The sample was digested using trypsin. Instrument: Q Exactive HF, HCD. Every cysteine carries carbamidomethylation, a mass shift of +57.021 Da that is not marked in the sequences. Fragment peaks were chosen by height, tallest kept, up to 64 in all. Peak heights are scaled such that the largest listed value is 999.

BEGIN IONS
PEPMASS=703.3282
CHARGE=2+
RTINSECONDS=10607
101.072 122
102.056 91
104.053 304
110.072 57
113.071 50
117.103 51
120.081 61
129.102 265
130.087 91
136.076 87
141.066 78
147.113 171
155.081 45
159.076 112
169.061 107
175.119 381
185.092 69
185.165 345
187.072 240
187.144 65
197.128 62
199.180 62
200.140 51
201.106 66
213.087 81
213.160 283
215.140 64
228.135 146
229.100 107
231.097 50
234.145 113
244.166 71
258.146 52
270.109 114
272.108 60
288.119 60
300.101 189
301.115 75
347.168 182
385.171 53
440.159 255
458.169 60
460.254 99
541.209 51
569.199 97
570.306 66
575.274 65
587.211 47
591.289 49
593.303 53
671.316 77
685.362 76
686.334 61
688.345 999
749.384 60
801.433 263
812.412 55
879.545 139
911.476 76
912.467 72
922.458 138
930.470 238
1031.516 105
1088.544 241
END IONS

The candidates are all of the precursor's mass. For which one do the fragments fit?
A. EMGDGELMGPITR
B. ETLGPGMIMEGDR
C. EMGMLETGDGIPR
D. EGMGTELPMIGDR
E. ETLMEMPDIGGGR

D, which is EGMGTELPMIGDR.

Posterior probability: 99%
Assignments: 102.056 [a1]; 104.053 [immonium M]; 159.076 [a2]; 169.061 [b2-H2O]; 175.119 [y1]; 187.072 [b2]; 201.106 [internal PM-CO]; 213.087 [internal TE-H2O]; 229.100 [internal PM]; 231.097 [internal TE]; 270.109 [internal GTE-H2O]; 288.119 [internal GTE]; 300.101 [b3-H2O]; 347.168 [y3]; 458.169 [b5-H2O]; 460.254 [y4]; 587.211 [b6-H2O]; 591.289 [y5]; 671.316 [y6-NH3]; 688.345 [y6]; 801.433 [y7]; 912.467 [y8-H2O]; 930.470 [y8]; 1031.516 [y9]; 1088.544 [y10]